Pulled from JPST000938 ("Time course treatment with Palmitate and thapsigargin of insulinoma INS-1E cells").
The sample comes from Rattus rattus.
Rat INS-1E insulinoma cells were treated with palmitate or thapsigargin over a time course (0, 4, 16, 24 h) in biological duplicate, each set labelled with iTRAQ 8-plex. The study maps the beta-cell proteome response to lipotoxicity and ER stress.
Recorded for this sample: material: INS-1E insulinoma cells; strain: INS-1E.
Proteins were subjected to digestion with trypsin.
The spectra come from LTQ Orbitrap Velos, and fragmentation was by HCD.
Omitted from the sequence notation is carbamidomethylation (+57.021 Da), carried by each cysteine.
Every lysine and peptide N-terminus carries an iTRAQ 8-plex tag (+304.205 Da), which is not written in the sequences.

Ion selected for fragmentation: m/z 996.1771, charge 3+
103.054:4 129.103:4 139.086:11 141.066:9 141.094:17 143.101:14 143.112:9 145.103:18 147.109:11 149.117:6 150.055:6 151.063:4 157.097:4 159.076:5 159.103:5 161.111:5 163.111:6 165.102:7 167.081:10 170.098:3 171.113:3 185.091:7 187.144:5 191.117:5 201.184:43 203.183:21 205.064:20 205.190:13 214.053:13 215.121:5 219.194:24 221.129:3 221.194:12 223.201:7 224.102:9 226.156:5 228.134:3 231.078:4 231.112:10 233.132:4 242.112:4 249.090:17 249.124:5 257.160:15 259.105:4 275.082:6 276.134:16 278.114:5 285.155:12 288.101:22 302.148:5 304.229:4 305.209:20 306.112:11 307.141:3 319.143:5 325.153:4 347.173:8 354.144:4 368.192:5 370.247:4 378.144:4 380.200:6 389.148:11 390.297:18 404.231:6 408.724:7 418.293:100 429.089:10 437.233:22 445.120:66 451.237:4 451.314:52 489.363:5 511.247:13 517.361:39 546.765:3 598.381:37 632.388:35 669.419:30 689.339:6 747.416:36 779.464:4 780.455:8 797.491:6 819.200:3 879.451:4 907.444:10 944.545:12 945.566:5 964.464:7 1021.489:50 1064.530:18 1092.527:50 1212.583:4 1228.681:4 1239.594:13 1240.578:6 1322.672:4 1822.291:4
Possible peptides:
  IVDDCGGAFTM(ox)GTIGGGIFQAFK | high, 99%
PTMs: oxidation on M11; Mass error: -3.2 ppm; Share of listed intensity explained: 56%; Cleavages seen: 14 of 22; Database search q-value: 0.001; Observed mass: 2985.509 Da; Order not shown by the fragments: T10-I14, G15-I18, F19-Q20
What each peak is:
141.066	int GT-H2O
159.076	int GT
171.113	int IG
205.064	int M(ox)G
221.129	int FT-CO
228.134	int IGG
231.078	int TM(ox)-H2O
231.112	int FT-H2O
249.090	int TM(ox)
249.124	int FT
275.082	int CGG
276.134	int FQ
285.155	int IGGG
288.101	int TM(ox)G-H2O
305.209	intact tag
306.112	int TM(ox)G
347.173	int FQA
390.297	a1
418.293	b1
451.314	y1
489.363	a2
517.361	b2
598.381	y2
632.388	b3
669.419	y3
747.416	b4
779.464	y4-H2O
780.455	y4-NH3
879.451	a5
907.444	b5
944.545	y5
964.464	b6
1021.489	b7
1064.530	a8
1092.527	b8
1228.681	y9
1239.594	b9
1240.578	b9 13C